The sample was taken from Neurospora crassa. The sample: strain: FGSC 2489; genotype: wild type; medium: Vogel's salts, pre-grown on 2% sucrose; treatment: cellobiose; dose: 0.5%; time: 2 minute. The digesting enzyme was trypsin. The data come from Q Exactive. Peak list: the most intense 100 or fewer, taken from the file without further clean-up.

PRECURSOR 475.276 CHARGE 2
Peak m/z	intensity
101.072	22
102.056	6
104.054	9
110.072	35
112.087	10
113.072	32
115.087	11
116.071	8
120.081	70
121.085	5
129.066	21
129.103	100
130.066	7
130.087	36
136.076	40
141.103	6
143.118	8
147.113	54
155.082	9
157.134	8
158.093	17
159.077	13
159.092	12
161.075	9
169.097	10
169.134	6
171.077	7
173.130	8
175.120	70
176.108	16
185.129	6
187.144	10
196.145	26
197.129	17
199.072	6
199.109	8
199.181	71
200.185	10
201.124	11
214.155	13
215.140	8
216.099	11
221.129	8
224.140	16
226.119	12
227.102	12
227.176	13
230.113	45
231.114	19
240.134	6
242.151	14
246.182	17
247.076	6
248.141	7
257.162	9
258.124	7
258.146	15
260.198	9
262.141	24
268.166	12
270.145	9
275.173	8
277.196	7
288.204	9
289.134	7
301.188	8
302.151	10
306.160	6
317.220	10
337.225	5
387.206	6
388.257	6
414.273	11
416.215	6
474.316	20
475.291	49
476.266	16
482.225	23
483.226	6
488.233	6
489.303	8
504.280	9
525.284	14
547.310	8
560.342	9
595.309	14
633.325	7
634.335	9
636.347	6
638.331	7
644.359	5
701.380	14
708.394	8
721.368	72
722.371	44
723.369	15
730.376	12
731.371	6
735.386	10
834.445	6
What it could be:
1. QIILGYDK (0.90)
Mods: none
Calculated monoisotopic mass: 948.5280 Da
Intensity explained: 23%
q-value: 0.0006
From protein: CRAL/TRIO domain-containing protein (NCU03596, Q1K7S5)
Peak annotations: 101.072: a1+, 129.103: y1-H2O+, 130.087: y1-NH3+, 136.076: imm Y, 147.113: y1+, 214.155: a2+, 224.140: b2-H2O+, 242.151: b2+, 262.141: y2+, 337.225: b3-H2O+, 482.225: y4+, 483.226: y4+ 13C, 595.309: y5+, 708.394: y6+